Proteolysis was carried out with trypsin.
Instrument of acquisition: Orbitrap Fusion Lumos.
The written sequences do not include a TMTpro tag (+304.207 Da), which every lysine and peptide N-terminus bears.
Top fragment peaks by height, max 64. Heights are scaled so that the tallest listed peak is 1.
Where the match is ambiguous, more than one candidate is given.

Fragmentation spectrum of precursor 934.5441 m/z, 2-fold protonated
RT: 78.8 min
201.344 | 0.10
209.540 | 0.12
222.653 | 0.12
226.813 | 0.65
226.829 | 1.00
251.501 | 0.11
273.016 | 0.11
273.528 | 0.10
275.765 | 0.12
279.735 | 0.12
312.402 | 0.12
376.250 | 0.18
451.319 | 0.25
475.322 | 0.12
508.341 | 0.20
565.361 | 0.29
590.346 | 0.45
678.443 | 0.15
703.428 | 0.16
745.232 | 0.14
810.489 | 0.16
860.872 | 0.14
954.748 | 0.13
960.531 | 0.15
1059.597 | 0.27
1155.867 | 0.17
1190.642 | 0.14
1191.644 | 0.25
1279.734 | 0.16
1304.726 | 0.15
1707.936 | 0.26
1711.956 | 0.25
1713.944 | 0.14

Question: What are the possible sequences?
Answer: AVDIQEVMIGGK
Probability: 99%

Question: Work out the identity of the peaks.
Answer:
- 376.250: b1
- 451.319: y1
- 475.322: b2
- 508.341: y2
- 565.361: y3
- 590.346: b3
- 678.443: y4
- 703.428: b4
- 960.531: b6
- 1059.597: b7
- 1190.642: b8